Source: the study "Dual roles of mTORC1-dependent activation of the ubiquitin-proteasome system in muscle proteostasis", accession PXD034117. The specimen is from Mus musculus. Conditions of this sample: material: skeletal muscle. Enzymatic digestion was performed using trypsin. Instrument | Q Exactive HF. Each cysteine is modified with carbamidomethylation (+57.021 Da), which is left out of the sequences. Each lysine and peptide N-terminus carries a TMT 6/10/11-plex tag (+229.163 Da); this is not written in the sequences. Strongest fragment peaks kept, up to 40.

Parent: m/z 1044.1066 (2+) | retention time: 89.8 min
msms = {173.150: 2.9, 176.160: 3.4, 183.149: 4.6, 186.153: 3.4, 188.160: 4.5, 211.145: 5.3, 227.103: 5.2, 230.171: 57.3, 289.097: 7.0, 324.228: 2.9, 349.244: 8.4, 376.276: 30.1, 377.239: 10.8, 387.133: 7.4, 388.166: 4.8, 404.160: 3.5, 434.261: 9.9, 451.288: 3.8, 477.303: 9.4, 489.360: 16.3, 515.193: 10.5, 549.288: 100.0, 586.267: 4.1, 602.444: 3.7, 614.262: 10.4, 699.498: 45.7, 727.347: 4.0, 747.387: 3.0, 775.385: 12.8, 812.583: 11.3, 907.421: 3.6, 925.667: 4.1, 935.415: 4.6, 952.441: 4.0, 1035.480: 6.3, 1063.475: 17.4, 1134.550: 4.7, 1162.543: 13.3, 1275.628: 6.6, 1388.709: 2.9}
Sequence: FGDPECQVILPLLK (0.99)
Elemental formula: C91[13C]8H161N19[15N]2O25S | Theoretical neutral mass: 2086.1902 Da | Precursor mass error: +4.0 ppm | Intensity explained: 92% | Taxon: Mus musculus | Precursor neutral mass: 2086.199 Da | Residues whose order the peaks leave open: P4-E5
What each peak is:
- 183.15: LP-CO internal
- 211.15: LP internal
- 227.10: PE internal
- 230.17: cleaved tag
- 289.10: CQ internal
- 324.23: ILP internal
- 349.24: a_1
- 376.28: y_1
- 377.24: b_1
- 387.13: PEC internal
- 388.17: CQV internal
- 434.26: b_2
- 489.36: y_2
- 515.19: PECQ internal
- 549.29: b_3
- 602.44: y_3
- 614.26: PECQV internal
- 699.50: y_4
- 727.35: PECQVI internal
- 747.39: a_5
- 775.39: b_5
- 812.58: y_5
- 907.42: a_6
- 925.67: y_6
- 935.42: b_6
- 1035.48: a_7
- 1063.48: b_7
- 1134.55: a_8
- 1162.54: b_8
- 1275.63: b_9
- 1388.71: b_10